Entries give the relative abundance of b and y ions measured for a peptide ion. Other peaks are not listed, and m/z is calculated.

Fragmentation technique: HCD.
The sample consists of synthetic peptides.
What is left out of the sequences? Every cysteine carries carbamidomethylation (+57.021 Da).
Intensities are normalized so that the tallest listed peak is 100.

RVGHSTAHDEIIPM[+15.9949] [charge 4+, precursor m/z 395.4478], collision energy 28
166.0532 25 y1+
225.6322 7 b4++
263.1060 31 y2+
269.1483 1 b5++
282.8158 6 b8+++
313.1983 8 b3+
319.6721 2 b6++
321.1581 10 b9+++
364.1723 30 b10+++
401.8670 9 b11+++
423.7201 6 b8++
450.2572 3 b4+
481.2336 22 b9++
545.7549 100 b10++
602.2969 39 b11++
709.3740 4 b7+
846.4329 1 b8+

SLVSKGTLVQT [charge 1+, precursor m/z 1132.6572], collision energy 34
201.1234 100 b2+
300.1918 75 b3+
387.2238 26 b4+
572.3402 30 b6+
673.3879 36 b7+
746.4407 37 y7+
786.4720 27 b8+
833.4727 38 y8+
885.5404 42 b9+

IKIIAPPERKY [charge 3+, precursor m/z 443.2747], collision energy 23
182.0812 4 y1+
233.6423 2 y3++
242.1863 18 b2+
310.1761 1 y2+
318.7258 3 b6++
346.6899 1 y5++
355.2704 6 b3+
395.2163 46 y6++
430.7349 23 y7++
466.2773 1 y3+
468.3544 1 b4+
487.2769 17 y8++
539.3915 11 b5+
543.8190 100 y9++
573.8715 1 b10++
595.3198 2 y4+
607.8664 27 y10++
692.3726 19 y5+
789.4254 15 y6+
860.4625 10 y7+
973.5466 1 y8+

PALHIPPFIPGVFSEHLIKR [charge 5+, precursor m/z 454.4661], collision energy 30
175.1190 20 y1+
266.6657 6 b5++
282.1812 5 b3+
303.2139 10 y2+
315.1921 77 b6++
333.7241 25 y5++
343.8662 7 y8+++
363.7185 37 b7++
398.2454 6 y6++
416.2980 24 y3+
419.2401 29 b4+
428.2471 95 y11+++
437.2527 35 b8++
441.7614 47 y7++
493.7947 7 b9++
515.2957 100 y8++
529.3820 26 y4+
532.3242 69 b5+
564.8298 23 y9++
579.6664 5 y15+++
593.3406 73 y10++
629.3770 18 b6+
641.8669 80 y11++
666.4410 23 y5+
795.4835 10 y6+
873.4981 56 b8+
882.5156 23 y7+
986.5822 12 b9+
1029.5840 18 y8+
1185.6738 5 y10+